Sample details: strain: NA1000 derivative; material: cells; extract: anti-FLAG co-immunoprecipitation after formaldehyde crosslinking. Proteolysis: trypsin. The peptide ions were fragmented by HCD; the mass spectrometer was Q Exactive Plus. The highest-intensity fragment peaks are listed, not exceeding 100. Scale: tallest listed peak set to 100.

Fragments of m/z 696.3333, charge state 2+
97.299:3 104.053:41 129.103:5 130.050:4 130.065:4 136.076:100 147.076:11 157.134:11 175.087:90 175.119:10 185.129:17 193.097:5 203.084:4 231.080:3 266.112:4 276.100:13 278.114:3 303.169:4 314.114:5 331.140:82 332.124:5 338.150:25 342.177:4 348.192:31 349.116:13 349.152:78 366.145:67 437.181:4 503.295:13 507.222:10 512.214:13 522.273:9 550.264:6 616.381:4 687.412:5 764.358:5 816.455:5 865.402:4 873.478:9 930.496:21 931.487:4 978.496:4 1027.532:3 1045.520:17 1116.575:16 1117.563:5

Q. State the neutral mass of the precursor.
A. From (m/z − 1.00728) × 2 we get 1390.652 Da.

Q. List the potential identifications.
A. SGMADGGEALSGLAR
Confidence: 0.99

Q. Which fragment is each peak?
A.
imm M 104.05
y1 175.12
b3 276.10
y5 503.30
y6 616.38
y7 687.41
y8 816.46
y9 873.48
y10 930.50
y11 1045.52
y12 1116.58

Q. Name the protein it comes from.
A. Tetratricopeptide repeat family protein (CCNA_00637, A0A0H3C7F7), residues 913 to 927.

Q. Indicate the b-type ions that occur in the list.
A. b3.

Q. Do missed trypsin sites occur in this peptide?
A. No, none.